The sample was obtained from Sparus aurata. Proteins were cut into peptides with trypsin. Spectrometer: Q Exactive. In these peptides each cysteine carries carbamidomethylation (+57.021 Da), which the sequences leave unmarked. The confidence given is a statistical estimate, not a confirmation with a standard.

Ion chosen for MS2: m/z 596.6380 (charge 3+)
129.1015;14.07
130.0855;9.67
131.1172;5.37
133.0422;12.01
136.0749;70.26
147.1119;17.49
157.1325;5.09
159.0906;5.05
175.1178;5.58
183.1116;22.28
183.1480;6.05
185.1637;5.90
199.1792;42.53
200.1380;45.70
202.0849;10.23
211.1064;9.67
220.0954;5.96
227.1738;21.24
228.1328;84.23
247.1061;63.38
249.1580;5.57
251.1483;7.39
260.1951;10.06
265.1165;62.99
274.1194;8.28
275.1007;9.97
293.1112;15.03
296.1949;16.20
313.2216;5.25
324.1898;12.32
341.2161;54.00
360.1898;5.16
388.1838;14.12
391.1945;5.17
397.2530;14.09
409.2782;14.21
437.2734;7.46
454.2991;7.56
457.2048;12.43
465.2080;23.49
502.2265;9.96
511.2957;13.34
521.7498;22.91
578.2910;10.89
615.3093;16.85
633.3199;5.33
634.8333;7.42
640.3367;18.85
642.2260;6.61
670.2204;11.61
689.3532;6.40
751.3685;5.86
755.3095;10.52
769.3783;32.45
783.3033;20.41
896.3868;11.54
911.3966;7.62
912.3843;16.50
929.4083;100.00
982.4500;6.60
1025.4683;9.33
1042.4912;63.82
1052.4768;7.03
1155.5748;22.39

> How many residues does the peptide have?
14 amino acid residues.

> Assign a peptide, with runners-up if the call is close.
EYLNLLICEENHLK
Confidence: 0.99
Lower-ranked matches: -

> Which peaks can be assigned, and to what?
129.1015	y1-H2O
130.0855	y1-NH3
133.0422	imm(C(cam))
136.0749	imm(Y)
147.1119	y1
199.1792	int. LL-CO
200.1380	int. LN-CO
227.1738	int. LL
228.1328	int. LN
251.1483	int. HL
260.1951	y2
265.1165	a2
274.1194	int. IC
275.1007	b2-H2O
293.1112	b2
341.2161	int. LNL
388.1838	b3-H2O
391.1945	int. YLN
397.2530	y3
454.2991	int. LNLL
465.2080	y7²⁺
502.2265	b4-H2O
511.2957	y4
521.7498	y8²⁺
578.2910	y9²⁺
615.3093	b5-H2O
633.3199	b5
634.8333	y10²⁺
640.3367	y5
751.3685	y6-H2O
769.3783	y6
911.3966	y7-H2O
912.3843	y7-NH3
929.4083	y7
1025.4683	y8-NH3
1042.4912	y8
1155.5748	y9

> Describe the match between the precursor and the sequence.
The error is -0.1 ppm, given a calculated m/z of 596.6381.

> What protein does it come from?
Periplakin (PPL, A0A671V0I1), residues 300 to 313.

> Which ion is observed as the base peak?
The annotation at m/z 929.4083 is y7, which stands for the last 7 residues (CEENHLK), charge 1+.

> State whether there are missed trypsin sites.
None.